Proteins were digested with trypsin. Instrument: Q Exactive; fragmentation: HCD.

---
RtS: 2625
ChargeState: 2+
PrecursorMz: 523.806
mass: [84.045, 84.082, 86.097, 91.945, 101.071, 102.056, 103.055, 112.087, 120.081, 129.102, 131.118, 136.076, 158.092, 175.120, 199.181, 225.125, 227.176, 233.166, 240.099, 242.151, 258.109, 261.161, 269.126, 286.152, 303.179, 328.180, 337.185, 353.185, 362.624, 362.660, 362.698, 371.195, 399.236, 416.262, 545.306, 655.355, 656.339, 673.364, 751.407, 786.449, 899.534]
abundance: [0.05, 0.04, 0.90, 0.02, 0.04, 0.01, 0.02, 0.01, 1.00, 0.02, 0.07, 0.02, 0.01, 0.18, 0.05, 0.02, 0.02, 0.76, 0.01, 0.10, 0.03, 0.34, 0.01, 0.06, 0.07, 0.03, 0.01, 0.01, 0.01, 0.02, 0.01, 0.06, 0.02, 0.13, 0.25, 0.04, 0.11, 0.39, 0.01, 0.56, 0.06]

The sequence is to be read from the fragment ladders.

Precursor: m/z 523.806; charge: 2+; neutral mass: 1045.597 Da.

y series (read from the C-terminus; start 19.018, water plus a proton):
y1 175.120: +156.102 = R
y2 303.179: +128.059 = Q
y3 416.262: +113.083 = L/I
y4 545.306: +129.044 = E
y5 673.364: +128.058 = Q
y6 786.449: +113.085 = L/I
y7 899.534: +113.085 = L/I
Step from the last y ion to MH+: 147.07 = F

The peptide comes out as FLLQEIQR, calculated mass 1045.592 Da. Caveat: nothing in these steps tells L from I.

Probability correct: 99%
Explained peaks: 120.081 = immonium F, 86.097 = immonium L/I, 233.166 = a2+, 786.449 = y6+, 673.364 = y5+, 261.161 = b2+, 545.306 = y4+, 175.120 = y1+, 416.262 = y3+, 656.339 = y5-NH3+, 242.151 = int LQ, 303.179 = y2+, 371.195 = int LQE, 899.534 = y7+, 286.152 = y2-NH3+, 199.181 = int LL-CO, 84.045 = immonium E-H2O, 655.355 = y5-H2O+, 101.071 = immonium Q, 258.109 = int QE, 328.180 = y5-H2O++, 227.176 = int LL, 399.236 = y3-NH3+, 102.056 = immonium E, 240.099 = int QE-H2O, 158.092 = y1-NH3+, 353.185 = int LQE-H2O, 112.087 = immonium R-NH3, 337.185 = y5++